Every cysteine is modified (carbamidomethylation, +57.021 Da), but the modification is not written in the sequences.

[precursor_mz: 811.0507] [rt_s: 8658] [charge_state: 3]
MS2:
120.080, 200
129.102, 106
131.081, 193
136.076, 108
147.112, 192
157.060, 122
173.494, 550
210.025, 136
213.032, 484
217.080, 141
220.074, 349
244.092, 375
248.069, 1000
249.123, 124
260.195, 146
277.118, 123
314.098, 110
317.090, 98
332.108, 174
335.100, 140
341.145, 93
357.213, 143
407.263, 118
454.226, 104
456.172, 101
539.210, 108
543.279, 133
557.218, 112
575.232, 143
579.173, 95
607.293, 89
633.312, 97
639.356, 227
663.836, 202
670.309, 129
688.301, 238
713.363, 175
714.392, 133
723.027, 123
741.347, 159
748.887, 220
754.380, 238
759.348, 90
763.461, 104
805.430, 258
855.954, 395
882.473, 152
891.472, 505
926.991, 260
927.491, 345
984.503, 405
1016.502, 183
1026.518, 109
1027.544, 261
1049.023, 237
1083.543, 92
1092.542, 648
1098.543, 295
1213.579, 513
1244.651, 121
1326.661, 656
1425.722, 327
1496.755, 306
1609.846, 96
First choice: SCSEDAATLAVIDSEKDMTFLK (prob. 99%)
Mods: only the fixed ones
Theoretical neutral mass: 2430.1294 Da
Error: +0.3 ppm
Source protein: Early activation antigen CD69 (Cd69, P37217)
Protein positions: 112-133
Organism: Mus musculus
Precursor neutral mass: 2430.130 Da
Residues whose order the peaks leave open: S1-C2, S14-E15, M18-T19
Annotated peaks: {"F immonium": 120.08, "y1-H2O": 129.10, "y1": 147.11, "internal-SE": 217.08, "a2": 220.07, "b2": 248.07, "internal-TF": 249.12, "y2": 260.20, "internal-SED-H2O": 314.10, "b3-H2O": 317.09, "internal-SED": 332.11, "b3": 335.10, "internal-AATL": 357.21, "y3": 407.26, "b5": 579.17, "y10^2+": 607.29, "y5": 639.36, "y11^2+": 663.84, "y12^2+": 713.36, "y13^2+": 748.89, "y6": 754.38, "y14^2+": 805.43, "y15^2+": 855.95, "y7": 882.47, "y16^2+": 891.47, "y17^2+": 926.99, "y17^2+ isotope": 927.49, "y18^2+": 984.50, "y19^2+": 1049.02, "y20-H2O^2+": 1083.54, "y20^2+": 1092.54, "y9": 1098.54, "y10": 1213.58, "y11": 1326.66, "y12": 1425.72, "y13": 1496.76, "y14": 1609.85}

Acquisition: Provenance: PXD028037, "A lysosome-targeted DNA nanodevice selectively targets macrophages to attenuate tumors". organism=Mus musculus. Digested with trypsin. Fragmentation: HCD; instrument: Orbitrap Fusion Lumos.